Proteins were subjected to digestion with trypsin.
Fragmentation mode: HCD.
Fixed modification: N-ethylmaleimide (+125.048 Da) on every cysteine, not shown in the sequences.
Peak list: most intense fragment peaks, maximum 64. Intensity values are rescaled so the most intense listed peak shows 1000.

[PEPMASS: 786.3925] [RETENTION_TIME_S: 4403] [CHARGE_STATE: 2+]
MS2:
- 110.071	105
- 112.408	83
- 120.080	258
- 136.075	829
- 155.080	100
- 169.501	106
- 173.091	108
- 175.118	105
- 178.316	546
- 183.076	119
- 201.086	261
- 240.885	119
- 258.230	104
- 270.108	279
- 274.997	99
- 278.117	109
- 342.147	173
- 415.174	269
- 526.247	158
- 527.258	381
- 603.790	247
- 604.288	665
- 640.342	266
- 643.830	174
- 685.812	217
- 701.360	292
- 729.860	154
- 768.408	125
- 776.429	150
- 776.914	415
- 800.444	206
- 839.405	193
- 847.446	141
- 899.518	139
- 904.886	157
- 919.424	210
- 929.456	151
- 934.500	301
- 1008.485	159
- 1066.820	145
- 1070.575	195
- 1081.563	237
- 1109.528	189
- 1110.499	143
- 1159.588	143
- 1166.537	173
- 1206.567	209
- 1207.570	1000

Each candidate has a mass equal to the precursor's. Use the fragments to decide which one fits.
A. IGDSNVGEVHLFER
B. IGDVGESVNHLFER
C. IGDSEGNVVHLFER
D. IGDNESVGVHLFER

C fits best. b and y ion matches: 6 for A, 5 for B, 8 for C and 6 for D.

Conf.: 99%
Peak labels:
175.12,y1+
701.36,y5+
800.44,y6+
899.52,y7+
1070.58,y9+
643.83,y11++
729.86,y13++
1008.49,b10+
110.07,immonium H
120.08,immonium F